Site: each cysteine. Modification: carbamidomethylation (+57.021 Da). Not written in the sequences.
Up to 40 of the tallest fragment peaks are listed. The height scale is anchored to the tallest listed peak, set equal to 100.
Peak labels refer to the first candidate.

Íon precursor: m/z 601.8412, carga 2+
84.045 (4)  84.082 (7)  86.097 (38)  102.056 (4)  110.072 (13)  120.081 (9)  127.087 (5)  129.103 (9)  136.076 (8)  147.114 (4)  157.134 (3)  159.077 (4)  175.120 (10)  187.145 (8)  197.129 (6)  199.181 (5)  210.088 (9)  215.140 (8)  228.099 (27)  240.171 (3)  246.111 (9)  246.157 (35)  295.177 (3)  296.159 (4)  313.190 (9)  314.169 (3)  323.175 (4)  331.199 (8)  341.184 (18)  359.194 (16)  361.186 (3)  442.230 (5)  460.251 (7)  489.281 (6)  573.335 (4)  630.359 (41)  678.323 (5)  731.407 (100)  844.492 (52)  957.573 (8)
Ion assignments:
731.407 y7
844.492 y8
630.359 y6
86.097 imm L/I
246.157 y2
228.099 b3-H2O
341.184 b4-H2O
359.194 b4
175.120 y1
246.111 b3
215.140 internal TL
957.573 y9
331.199 a4
187.145 internal TL-CO
460.251 y4
197.129 internal TL-H2O
159.077 internal TG
361.186 y3
Best candidate: GSTLITGIVDAR
Match confidence: 0.99
Modifications: none
Elemental formula: C51H91N15O18
Intensity explained: 76%
Backbone bonds with an ion: 8 of 11
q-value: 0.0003
Source protein: Apolipoprotein N-acyltransferase (lnt, A0AAW6P0Q6)
Observed mass: 1201.668 Da
Residues the ladder does not order: G1-T3, G7-I8

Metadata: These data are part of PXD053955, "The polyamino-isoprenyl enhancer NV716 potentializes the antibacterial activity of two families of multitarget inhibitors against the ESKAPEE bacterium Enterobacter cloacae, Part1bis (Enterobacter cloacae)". Species: Enterobacter cloacae. Sample conditions: strain: ATCC 23355; material: cell lysate; extract: streptavidin enrichment of click-labelled proteins. Proteolytic enzyme: trypsin. The peptides were measured on Q Exactive Plus. Peaks come from MaxQuant's processed lists, in which most multiply charged fragments are given as 1+.